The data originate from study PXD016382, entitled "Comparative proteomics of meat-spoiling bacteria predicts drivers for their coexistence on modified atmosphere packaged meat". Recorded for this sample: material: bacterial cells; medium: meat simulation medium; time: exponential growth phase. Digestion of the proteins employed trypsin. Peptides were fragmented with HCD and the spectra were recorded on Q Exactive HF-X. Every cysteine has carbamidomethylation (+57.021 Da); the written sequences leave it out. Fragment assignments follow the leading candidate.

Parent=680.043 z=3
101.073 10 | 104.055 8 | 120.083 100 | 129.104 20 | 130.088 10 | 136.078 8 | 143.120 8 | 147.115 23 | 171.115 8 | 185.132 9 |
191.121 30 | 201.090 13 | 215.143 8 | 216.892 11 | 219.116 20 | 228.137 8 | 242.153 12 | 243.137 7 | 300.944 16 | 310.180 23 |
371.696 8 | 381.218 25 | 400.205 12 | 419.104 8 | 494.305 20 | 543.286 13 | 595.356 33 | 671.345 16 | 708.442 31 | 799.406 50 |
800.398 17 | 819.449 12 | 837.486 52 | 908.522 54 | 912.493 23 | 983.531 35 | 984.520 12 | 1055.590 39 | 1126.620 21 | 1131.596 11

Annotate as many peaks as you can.
  147.115 y1 +K
  310.180 y2 +Y
  381.218 y3 +A
  494.305 y4 +L
  595.356 y5 +T
  708.442 y6 +L
  837.486 y7 +E
  908.522 y8 +A
  1055.590 y9 +F
  1126.620 y10 +A
  543.286 b5
  671.345 b6 +Q
  371.696 b7 2+ +A
  799.406 b8 +G
  400.205 b8 2+
  912.493 b9 +L
  983.531 b10 +A
  129.104 y1-H2O
  130.088 y1-NH3
  143.120 int GL-CO
  171.115 int GL
  185.132 int AL
  191.121 int AF-CO
  201.090 int AE
  215.143 int LT
  219.116 int AF
  242.153 int LQ
  243.137 int EL
  101.073 Imm-Q
  120.083 Imm-F
  136.078 Imm-Y

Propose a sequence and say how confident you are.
{"DKDALQAGLAFAELTLAYK": 0.99}

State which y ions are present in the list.
y1, y2, y3, y4, y5, y6, y7, y8, y9 and y10.